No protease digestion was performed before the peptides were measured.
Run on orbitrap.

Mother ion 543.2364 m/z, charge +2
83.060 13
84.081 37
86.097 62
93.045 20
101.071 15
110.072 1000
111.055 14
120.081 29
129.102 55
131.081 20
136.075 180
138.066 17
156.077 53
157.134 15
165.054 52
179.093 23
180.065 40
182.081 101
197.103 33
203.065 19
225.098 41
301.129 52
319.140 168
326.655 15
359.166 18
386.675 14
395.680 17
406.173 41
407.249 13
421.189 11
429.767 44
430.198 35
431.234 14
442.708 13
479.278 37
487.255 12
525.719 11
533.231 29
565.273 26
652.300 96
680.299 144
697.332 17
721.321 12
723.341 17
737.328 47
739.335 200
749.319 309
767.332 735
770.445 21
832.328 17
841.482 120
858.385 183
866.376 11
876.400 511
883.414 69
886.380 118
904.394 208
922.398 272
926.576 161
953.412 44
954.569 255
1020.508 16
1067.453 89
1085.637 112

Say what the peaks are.
182.081 y1 | 319.140 y2 | 406.173 y3 | 883.414 y7 | 203.065 b2 | 359.166 b3 | 533.231 b5 | 680.299 b6 | 767.332 b7 | 904.394 b8 | 301.129 y2-18 | 866.376 y7-17 | 749.319 b7-18 | 886.380 b8-18 | 652.300 a6 | 739.335 a7 | 876.400 a8 | 197.103 internal SH-28 | 225.098 internal SH | 110.072 imm. H | 120.081 imm. F | 136.075 imm. Y

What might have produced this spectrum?
1. SDRSSFSHY | 99%

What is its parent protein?
SERPINE1 mRNA-binding protein 1 (SERBP1, Q8NC51), residues 199 to 207.

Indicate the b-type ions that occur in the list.
b2, b3, b5, b6, b7 and b8.

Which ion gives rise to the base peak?
m/z 110.072: imm. H, the immonium ion of histidine.

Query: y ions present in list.
y1, y2, y3 and y7.